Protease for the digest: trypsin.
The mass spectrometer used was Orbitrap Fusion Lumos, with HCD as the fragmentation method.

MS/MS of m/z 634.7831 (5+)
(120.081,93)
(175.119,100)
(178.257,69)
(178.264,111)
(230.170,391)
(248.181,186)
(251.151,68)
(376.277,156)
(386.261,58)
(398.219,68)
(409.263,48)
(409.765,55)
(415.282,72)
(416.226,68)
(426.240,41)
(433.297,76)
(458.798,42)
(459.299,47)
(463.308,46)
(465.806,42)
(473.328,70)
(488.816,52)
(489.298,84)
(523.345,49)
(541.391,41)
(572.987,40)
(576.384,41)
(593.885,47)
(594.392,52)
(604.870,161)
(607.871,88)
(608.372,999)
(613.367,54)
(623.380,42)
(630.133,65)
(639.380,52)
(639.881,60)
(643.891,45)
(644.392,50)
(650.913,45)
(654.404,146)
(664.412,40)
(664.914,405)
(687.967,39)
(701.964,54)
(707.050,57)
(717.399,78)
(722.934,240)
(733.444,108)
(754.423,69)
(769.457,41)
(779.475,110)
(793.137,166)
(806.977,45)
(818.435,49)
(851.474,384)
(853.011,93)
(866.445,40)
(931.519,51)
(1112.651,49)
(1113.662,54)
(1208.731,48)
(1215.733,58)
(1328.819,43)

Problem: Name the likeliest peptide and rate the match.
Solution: (+229.16)-TK(+229.16)IEGLDIHFIHVK(+229.16)PPQLPSGR (confidence 99%)

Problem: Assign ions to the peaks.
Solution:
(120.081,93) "imm(F)"
(175.119,100) "y1"
(178.257,69) "?"
(178.264,111) "?"
(230.170,391) "whole tag"
(248.181,186) "?"
(251.151,68) "internal IH"
(376.277,156) "?"
(386.261,58) "?"
(398.219,68) "y4-H2O"
(409.263,48) "?"
(409.765,55) "?"
(415.282,72) "?"
(416.226,68) "y4"
(426.240,41) "y8^2+"
(433.297,76) "?"
(458.798,42) "?"
(459.299,47) "?"
(463.308,46) "?"
(465.806,42) "b4^2+"
(473.328,70) "?"
(488.816,52) "?"
(489.298,84) "b9^3+"
(523.345,49) "?"
(541.391,41) "?"
(572.987,40) "?"
(576.384,41) "?"
(593.885,47) "?"
(594.392,52) "internal HVK(+229.16)"
(604.870,161) "y9^2+"
(607.871,88) "?"
(608.372,999) "b7^2+"
(613.367,54) "?"
(623.380,42) "?"
(630.133,65) "?"
(639.380,52) "?"
(639.881,60) "?"
(643.891,45) "?"
(644.392,50) "?"
(650.913,45) "?"
(654.404,146) "y10^2+"
(664.412,40) "?"
(664.914,405) "b8^2+"
(687.967,39) "?"
(701.964,54) "?"
(707.050,57) "?"
(717.399,78) "?"
(722.934,240) "y11^2+"
(733.444,108) "b9^2+"
(754.423,69) "y7"
(769.457,41) "?"
(779.475,110) "y12^2+"
(793.137,166) "?"
(806.977,45) "b10^2+"
(818.435,49) "?"
(851.474,384) "y8"
(853.011,93) "y13^2+"
(866.445,40) "?"
(931.519,51) "?"
(1112.651,49) "?"
(1113.662,54) "?"
(1208.731,48) "y9"
(1215.733,58) "b7"
(1328.819,43) "b8"

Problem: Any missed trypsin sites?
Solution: 1 left uncut: after K2.